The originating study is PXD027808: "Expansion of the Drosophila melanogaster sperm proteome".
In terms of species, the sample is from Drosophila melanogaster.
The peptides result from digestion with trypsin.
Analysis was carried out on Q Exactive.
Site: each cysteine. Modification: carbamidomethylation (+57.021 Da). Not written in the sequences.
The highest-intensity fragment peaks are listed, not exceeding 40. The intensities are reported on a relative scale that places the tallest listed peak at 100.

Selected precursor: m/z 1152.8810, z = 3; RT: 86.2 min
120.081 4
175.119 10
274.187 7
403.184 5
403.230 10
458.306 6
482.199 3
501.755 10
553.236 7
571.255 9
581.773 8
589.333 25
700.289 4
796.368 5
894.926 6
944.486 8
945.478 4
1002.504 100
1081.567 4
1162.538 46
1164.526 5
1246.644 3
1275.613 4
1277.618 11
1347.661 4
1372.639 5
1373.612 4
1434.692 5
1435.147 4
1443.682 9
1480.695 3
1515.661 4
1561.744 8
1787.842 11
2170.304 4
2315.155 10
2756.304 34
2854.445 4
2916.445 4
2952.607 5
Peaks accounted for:
175.119: y1
274.187: y2
458.306: y4
944.486: y8
1081.567: y9
1561.744: y13
2315.155: y21
1443.682: y26++
571.255: b8
700.289: b9
1277.618: y23-NH3++
1434.692: y26-H2O++
482.199: b7-H2O
553.236: b8-H2O
Best match: GAGGGEAAEGEQQGGDVVVNLGM[+15.9949]IYHLEEDALVR (probable)
Chemical formula: C145H230N42O54S
Theoretical neutral mass: 3455.6263 Da
Bonds covered: 9 of 33
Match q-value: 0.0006
Protein: GH26960p (Porin2, Q9VKP2)
Observed mass: 3455.621 Da